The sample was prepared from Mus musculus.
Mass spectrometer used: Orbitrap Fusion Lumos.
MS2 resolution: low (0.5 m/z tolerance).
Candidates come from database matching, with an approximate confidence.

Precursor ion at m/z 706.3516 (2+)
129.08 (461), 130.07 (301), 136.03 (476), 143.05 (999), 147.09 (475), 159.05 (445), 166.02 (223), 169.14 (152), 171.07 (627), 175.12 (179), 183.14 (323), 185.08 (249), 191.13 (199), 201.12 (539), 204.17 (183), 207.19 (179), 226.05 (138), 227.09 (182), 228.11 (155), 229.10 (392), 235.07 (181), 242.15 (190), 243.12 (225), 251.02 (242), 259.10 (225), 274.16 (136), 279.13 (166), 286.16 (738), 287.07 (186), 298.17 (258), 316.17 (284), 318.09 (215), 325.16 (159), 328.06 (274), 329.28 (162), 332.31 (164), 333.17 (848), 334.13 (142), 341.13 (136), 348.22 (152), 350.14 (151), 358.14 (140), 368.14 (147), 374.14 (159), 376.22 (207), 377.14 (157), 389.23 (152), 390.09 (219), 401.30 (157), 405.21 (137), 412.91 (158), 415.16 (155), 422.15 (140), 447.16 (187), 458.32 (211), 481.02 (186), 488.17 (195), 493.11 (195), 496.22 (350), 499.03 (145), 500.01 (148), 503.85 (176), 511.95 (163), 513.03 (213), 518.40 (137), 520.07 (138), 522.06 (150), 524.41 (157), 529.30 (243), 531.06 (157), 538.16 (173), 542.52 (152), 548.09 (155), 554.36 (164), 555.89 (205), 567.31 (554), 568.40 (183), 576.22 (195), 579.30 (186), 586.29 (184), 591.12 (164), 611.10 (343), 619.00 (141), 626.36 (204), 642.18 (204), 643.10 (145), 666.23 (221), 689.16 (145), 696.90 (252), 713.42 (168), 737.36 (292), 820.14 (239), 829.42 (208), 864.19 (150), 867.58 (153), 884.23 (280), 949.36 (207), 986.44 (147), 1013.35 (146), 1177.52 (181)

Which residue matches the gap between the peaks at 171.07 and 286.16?
They sit 115.09 apart, and that matches aspartate (D) (residue mass 115.03).

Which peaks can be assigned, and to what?
y1 +K 147.09 | y2 +W 333.17 | y3 +Y 496.22 | y4 +A 567.31 | y5 +V 666.23 | y6 +A 737.36 | y8 +EM(+15.99) 1013.35 | b2 +GL 171.07 | b3 +D 286.16 | y1-H2O 129.08 | y2-NH3 316.17 | a2 143.05 | imm Y 136.03 | imm W 159.05 | y4 iso1 568.40

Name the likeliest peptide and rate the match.
GLDLEM(+15.99)AVAYWK
Est. probability: 99%

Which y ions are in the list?
y1, y2, y3, y4, y5, y6 and y8.

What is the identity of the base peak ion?
The peak at m/z 143.05 is the ion a2, which here means the first 2 residues (GL), charge 1+, minus CO.

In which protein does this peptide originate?
DCN1-like protein 2 (Dcun1d2, Q8BZJ7), residues 172 to 183.

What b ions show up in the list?
b2 and b3.